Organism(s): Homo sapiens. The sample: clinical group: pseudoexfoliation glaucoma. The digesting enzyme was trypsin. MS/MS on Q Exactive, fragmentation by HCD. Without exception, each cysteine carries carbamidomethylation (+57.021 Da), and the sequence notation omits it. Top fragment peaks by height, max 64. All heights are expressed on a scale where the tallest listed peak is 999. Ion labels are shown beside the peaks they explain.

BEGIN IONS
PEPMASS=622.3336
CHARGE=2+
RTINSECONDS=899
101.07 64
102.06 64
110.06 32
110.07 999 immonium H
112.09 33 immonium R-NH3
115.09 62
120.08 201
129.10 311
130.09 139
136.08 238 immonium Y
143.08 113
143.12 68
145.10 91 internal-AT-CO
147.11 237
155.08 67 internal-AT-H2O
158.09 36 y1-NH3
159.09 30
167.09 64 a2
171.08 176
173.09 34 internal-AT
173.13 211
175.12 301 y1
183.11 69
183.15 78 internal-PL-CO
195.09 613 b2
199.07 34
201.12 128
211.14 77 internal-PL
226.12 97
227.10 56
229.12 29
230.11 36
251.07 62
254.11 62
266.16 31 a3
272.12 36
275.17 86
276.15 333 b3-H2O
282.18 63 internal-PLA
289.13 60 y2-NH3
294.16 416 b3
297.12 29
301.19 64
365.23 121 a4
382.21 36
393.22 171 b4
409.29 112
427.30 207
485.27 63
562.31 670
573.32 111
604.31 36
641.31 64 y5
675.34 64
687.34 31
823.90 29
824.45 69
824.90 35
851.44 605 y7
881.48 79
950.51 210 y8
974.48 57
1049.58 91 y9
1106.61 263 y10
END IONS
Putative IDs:
- HGVVPLATYMR: 0.99
Modified residues: none
Matched intensity: 55%
Cleavages seen: 6 of 10
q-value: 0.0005
Organism: Homo sapiens
Order not fixed by the main ion series: P5-L6, A7-M10